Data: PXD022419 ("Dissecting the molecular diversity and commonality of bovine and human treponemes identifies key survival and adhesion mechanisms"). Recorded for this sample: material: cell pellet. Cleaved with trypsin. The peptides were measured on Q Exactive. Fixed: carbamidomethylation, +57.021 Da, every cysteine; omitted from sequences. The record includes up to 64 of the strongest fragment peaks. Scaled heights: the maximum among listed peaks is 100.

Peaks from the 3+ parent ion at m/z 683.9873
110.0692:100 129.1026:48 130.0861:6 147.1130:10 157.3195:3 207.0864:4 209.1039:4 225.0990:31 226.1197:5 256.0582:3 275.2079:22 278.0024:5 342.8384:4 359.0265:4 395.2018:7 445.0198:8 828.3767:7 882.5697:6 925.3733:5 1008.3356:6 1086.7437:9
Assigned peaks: y1 147.11 | y2 275.21 | y14^2+ 828.38 | b2 225.10 | b4 395.20 | y1-18 129.10 | y1-17 130.09 | b2-18 207.09 | AH internal 209.10 | immonium H 110.07
Candidate: HSVAHKEGECHDSSVDKK [about even]